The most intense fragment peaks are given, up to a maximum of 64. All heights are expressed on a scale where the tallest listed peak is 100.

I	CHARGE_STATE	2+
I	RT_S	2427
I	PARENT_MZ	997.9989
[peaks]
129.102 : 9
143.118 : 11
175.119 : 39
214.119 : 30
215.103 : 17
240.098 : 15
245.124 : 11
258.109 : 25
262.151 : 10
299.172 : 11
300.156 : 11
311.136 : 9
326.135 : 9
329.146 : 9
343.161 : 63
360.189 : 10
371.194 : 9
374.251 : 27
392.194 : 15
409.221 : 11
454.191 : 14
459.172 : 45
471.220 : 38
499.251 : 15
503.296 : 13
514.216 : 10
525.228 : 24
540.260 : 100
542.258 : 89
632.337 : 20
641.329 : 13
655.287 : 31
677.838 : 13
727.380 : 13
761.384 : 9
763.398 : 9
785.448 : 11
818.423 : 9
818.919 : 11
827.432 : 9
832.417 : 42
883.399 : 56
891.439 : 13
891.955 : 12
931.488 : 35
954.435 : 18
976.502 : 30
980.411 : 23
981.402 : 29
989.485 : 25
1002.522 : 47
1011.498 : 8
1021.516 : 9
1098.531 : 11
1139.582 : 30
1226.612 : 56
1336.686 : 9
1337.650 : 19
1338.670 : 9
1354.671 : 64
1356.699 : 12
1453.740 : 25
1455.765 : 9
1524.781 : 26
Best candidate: [Carbamyl]-GIEQAVQSHAVAEEEARK
Posterior probability: 99%
Competing matches: n/a
Mass error: +0.8 ppm; Intensity explained: 61%; Species: Homo sapiens; Precursor neutral mass: 1993.983 Da; Stretches of unproven order: G1-I2, A16-K18
What each peak is: b5 = 542.258, y12 = 1354.671, b3 = 343.161, y11 = 1226.612, y9 = 1002.522, internal-AEEE = 459.172, y7 = 832.417, b4 = 471.220, y8 = 931.488, b2 = 214.119, y10 = 1139.582, y3 = 374.251, y14 = 1524.781, precursor-NH3++ = 989.485, internal-EQ = 258.109, y13 = 1453.740, b5-NH3 = 525.228, y5 = 632.337, y12-NH3 = 1337.650, internal-EQ-H2O = 240.098, b4-NH3 = 454.191, y12++ = 677.838, y16++ = 891.439, y13++ = 727.380, b6 = 641.329, y4 = 503.296, internal-VAE = 300.156, internal-QAV = 299.172, internal-IEQ = 371.194, y1-H2O = 129.102, y6 = 761.384, internal-EQA = 329.146, internal-EQA-H2O = 311.136

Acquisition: The specimen is from Homo sapiens. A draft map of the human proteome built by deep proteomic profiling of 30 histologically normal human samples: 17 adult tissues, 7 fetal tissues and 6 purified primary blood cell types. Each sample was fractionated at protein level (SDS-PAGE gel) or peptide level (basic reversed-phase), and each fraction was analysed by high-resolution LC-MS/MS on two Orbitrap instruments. Experimental condition: clinical group: histologically normal; time: adult; material: monocytes; extract: basic reversed-phase peptide fractionation; method: basic reversed-phase fractionation, LTQ Orbitrap Elite; fraction: 25. Peptides were produced with trypsin as the protease. Tandem mass spectra were obtained by HCD.